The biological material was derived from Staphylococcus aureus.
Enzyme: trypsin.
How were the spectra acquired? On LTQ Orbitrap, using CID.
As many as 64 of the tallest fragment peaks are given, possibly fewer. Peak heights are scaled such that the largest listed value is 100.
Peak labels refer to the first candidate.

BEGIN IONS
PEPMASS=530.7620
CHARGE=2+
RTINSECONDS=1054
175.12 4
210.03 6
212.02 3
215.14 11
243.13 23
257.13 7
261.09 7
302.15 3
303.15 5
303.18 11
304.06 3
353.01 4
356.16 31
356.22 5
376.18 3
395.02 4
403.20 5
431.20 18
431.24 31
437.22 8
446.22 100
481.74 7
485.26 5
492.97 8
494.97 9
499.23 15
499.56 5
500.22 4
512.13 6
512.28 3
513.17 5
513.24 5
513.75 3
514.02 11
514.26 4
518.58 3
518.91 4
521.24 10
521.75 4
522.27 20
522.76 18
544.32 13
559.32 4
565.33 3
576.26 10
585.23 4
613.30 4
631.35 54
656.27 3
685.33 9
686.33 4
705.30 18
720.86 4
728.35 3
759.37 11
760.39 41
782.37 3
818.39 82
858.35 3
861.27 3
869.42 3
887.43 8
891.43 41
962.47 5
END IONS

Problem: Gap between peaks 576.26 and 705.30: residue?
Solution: Subtraction gives 129.04, which matches the residue mass of glutamate (E) (129.04).

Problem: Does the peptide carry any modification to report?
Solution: Modifications to report: none.

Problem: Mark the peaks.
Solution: a2 at 215.14, b2 at 243.13, b3 at 356.22, y3 at 376.18, b4 at 485.26, y5 at 576.26, b6 at 685.33, y6 at 705.30, y7 at 818.39

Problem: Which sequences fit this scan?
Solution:
1. LELEEANDK (95%)

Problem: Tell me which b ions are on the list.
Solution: b2, b3, b4 and b6.